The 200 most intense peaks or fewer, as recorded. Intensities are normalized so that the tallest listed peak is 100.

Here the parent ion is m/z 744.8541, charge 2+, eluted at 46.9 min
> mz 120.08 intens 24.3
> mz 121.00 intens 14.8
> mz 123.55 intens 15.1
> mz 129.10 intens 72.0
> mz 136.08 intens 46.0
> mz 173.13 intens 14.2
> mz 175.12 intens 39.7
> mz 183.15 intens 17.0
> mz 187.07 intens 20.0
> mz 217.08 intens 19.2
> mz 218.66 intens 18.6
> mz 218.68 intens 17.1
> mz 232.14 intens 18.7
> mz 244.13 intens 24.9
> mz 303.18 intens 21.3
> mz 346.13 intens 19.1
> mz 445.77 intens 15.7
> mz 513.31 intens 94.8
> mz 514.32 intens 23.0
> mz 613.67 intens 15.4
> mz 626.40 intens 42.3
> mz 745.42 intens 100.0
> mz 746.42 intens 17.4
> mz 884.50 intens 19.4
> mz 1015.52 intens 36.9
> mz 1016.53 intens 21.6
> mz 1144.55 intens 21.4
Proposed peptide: GASEEMEEIPIAGR, probability 99%
Monoisotopic mass: 1487.6926 Da
Explained intensity: 47%
Bonds covered: 8 of 13
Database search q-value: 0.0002
Measured neutral mass: 1487.694 Da
Peak identities:
y1: 175.12
int(SE): 217.08
y2: 232.14
y3: 303.18
int(SEE): 346.13
y5: 513.31
y5 iso1: 514.32
y6: 626.40
y8: 884.50
y9: 1015.52
y9 iso1: 1016.53
y10: 1144.55

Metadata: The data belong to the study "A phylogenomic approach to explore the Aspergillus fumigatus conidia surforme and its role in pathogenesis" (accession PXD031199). Digestion of the proteins employed trypsin. Spectra from Q Exactive HF.